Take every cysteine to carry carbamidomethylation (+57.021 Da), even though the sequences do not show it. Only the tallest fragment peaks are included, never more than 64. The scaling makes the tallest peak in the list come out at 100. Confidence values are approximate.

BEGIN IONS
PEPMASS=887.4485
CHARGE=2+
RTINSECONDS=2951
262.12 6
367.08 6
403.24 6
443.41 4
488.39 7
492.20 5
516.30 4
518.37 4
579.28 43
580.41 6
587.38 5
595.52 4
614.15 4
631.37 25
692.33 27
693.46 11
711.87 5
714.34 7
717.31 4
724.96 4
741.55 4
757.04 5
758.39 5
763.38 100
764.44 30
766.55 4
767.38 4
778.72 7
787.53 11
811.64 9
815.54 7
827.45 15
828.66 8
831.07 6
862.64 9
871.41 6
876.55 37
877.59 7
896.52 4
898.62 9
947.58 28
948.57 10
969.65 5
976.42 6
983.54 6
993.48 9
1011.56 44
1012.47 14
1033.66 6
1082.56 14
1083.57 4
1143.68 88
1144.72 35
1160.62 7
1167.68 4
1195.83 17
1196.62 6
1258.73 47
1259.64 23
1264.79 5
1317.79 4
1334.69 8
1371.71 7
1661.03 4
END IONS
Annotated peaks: y2 262.12, y4 492.20, y5 579.28, y6 692.33, y7 763.38, y8 876.55, y9 947.58, y11 1143.68, y12 1258.73, y13 1371.71, y15++ 787.53, y16++ 831.07, b4 403.24, b5 516.30, b6 631.37, b8 827.45, b9 898.62, b10 1011.56, b11 1082.56, b12 1195.83, b10-H2O 993.48, b13-H2O 1264.79, a5 488.39, a10 983.54, a12 1167.68, y5 13C 580.41, y6 13C 693.46, y7 13C 764.44, y8 13C 877.59, y9 13C 948.57, b10 13C 1012.47, b11 13C 1083.57, y11 13C 1144.72, y12 13C 1259.64
What it could be:
- LSSDIDPVAIAISDDSR (99%)
Calculated monoisotopic mass: 1772.8792 Da
Explained intensity: 81%
Bonds covered: 12 of 16
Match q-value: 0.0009
Protein's organism: Acanthamoeba castellanii
Residues whose order the peaks leave open: S3-D4, P7-V8, S16-R17

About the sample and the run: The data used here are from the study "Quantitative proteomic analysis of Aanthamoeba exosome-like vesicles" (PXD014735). The sample derives from Acanthamoeba castellanii. Sample details: strain: ATCC 30010; material: extracellular vesicles from culture supernatant; medium: PYG medium (proteose peptone yeast extract glucose); extract: exosome-like vesicle protein, trypsin digest, desalted. Digestion: trypsin. Precursors were fragmented using CID; instrument: LTQ Orbitrap. Fragments were measured at unit resolution, so match them within 0.5 m/z.